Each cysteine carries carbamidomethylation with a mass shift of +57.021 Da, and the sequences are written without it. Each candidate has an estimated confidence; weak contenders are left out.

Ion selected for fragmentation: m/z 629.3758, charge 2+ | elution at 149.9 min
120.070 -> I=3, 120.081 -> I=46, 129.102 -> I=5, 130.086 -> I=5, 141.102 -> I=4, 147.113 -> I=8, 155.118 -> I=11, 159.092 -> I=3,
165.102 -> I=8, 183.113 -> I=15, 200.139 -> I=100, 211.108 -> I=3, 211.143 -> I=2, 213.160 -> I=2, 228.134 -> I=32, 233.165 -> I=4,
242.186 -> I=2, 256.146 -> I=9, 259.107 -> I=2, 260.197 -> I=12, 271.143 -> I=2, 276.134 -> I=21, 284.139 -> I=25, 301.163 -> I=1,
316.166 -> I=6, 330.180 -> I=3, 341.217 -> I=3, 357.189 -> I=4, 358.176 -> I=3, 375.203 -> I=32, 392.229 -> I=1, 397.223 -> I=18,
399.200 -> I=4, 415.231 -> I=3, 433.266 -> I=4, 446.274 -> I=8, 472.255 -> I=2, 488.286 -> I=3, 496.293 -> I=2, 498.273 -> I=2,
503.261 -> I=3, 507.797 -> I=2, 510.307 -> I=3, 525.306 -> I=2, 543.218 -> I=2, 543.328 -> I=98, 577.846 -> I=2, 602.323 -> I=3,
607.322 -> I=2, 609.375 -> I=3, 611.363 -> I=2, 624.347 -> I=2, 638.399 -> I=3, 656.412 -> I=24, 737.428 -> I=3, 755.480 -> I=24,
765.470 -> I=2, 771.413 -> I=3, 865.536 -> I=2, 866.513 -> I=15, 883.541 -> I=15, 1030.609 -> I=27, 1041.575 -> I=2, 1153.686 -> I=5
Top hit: NLFQVLPWLK (0.90)
PTMs: none | Precursor error: +7.1 ppm | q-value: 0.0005 | Protein match: Complement factor B (CFB, P00751) | Position in protein: 744-753 | Cleavage: one end was not made by the enzyme | Order not fixed by the main ion series: N1-L2
Matched peaks:
200.139,a2
543.328,y4
120.081,immonium F
228.134,b2
375.203,b3
1030.609,y8
284.139,internal PW
656.412,y5
755.480,y6
276.134,internal FQ
397.223,internal LPW
883.541,y7
866.513,y7-NH3
260.197,y2
256.146,internal PW-CO
147.113,y1
446.274,y3
130.086,y1-NH3
129.102,y1-H2O
357.189,b3-H2O
358.176,b3-NH3
510.307,internal LPWL
341.217,internal QVL
211.108,b2-NH3
602.323,b5
503.261,b4
159.092,immonium W
488.286,internal LFQV
496.293,internal VLPW
242.186,y2-H2O
213.160,internal VL
211.143,internal LP

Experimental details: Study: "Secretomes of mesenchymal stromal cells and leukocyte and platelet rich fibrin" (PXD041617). The sample comes from Homo sapiens. The sample: material: L-PRF conditioned medium; extract: conditioned medium, 3 kDa ultrafiltration. The digestion used trypsin. Mass spectrometer: LTQ Orbitrap Elite. Fragmentation method: HCD.